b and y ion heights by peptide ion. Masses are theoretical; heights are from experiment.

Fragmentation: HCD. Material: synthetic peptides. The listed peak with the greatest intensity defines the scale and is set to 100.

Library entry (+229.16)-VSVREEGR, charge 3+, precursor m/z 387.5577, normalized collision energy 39
175.119 96 y(1)
232.140 73 y(2)
329.239 41 b(1)
336.224 18 b(4)++
361.183 38 y(3)
373.201 12 y(6)++
400.745 9 b(5)++
416.271 100 b(2)
416.717 38 y(7)++
465.266 31 b(6)++
490.226 56 y(4)
493.777 23 b(7)++
515.339 17 b(3)

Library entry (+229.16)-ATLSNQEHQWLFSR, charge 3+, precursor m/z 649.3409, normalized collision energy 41
175.119 80 y(1)
262.151 26 y(2)
301.207 40 b(1)
402.255 100 b(2)
409.219 38 y(3)
515.339 88 b(3)
522.303 48 y(4)
555.791 24 b(8)++
602.371 77 b(4)
619.820 17 b(9)++
708.383 89 y(5)
712.860 2 b(10)++
716.414 68 b(5)
769.402 2 b(11)++
836.441 66 y(6)
844.473 42 b(6)
973.500 86 y(7)
1102.543 13 y(8)
1230.601 2 y(9)
1344.644 2 y(10)
1431.676 3 y(11)

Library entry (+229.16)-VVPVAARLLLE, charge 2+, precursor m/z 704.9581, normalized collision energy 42
148.060 2 y(1)
261.145 5 y(2)
329.239 96 b(1)
428.307 56 b(2)
461.805 15 b(7)++
518.347 4 b(8)++
525.360 3 b(3)
574.889 7 b(9)++
624.428 29 b(4)
631.432 4 b(10)++
643.414 4 y(5)
695.465 25 b(5)
714.451 5 y(6)
766.502 9 b(6)
785.488 9 y(7)
884.556 7 y(8)
981.609 100 y(9)
1080.678 43 y(10)

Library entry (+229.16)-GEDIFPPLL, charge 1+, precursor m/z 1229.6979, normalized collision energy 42
245.186 3 y(2)
287.192 3 b(1)
342.239 6 y(3)
416.234 9 b(2)
439.292 6 y(4)
531.261 100 b(3)
644.345 6 b(4)
791.414 1 b(5)

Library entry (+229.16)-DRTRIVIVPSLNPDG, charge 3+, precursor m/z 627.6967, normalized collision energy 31
191.066 1 y(2)
288.119 51 y(3)
345.197 1 b(1)
402.162 3 y(4)
542.345 2 b(7)++
591.880 9 b(8)++
683.922 15 b(10)++
740.464 21 b(11)++
797.486 100 b(12)++

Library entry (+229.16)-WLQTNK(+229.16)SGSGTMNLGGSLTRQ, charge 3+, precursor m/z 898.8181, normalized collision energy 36
147.076 15 y(1)
303.178 8 y(2)
404.225 9 y(3)
416.250 100 b(1)
517.309 5 y(4)
529.334 43 b(2)
604.341 5 y(5)
615.374 20 b(6)++
657.392 30 b(3)
658.890 15 b(7)++
661.363 8 y(6)
687.401 10 b(8)++
718.384 33 y(7)
730.917 12 b(9)++
758.440 10 b(4)
759.427 12 b(10)++
809.951 18 b(11)++
831.468 26 y(8)
872.483 9 b(5)
875.472 15 b(12)++
911.986 7 y(16)++
932.493 39 b(13)++
945.511 12 y(9)
969.007 8 y(17)++
989.035 9 b(14)++
1017.546 6 b(15)++
1019.531 14 y(18)++
1046.057 7 b(16)++
1076.552 13 y(10)
1083.560 14 y(19)++
1089.573 10 b(17)++
1140.102 22 y(20)++
1146.115 2 b(18)++
1177.599 5 y(11)
1196.638 7 b(19)++
1234.621 10 y(12)
1321.653 6 y(13)
1378.674 12 y(14)
1465.706 13 y(15)

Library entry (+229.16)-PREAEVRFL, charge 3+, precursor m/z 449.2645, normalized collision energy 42
132.102 27 y(1)
242.166 20 b(2)++
279.170 15 y(2)
306.687 17 b(3)++
327.223 2 b(1)
342.206 17 b(4)++
406.727 100 b(5)++
435.271 11 y(3)
456.261 28 b(6)++
483.324 3 b(2)
534.340 44 y(4)
663.382 20 y(5)
683.404 4 b(4)
734.420 19 y(6)
812.446 14 b(5)
863.462 12 y(7)
911.515 4 b(6)

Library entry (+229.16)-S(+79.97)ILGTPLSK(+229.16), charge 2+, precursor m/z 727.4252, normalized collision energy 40
337.226 3 y(4)++
376.276 38 y(1)
397.169 27 b(1)
463.308 38 y(2)
576.392 8 y(3)
623.337 7 b(3)
673.445 100 y(4)
680.358 4 b(4)
774.492 9 y(5)
831.514 27 y(6)
944.598 15 y(7)
1057.682 7 y(8)

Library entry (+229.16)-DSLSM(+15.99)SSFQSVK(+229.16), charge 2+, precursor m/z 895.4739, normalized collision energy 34
345.197 55 b(1)
376.276 100 y(1)
432.229 39 b(2)
475.344 25 y(2)
545.313 35 b(3)
562.376 37 y(3)
632.345 27 b(4)
690.435 18 y(4)
779.381 4 b(5)
837.503 12 y(5)
866.413 2 b(6)
924.535 14 y(6)
953.445 4 b(7)
1011.567 14 y(7)
1100.513 2 b(8)
1228.572 2 b(9)
1245.635 2 y(9)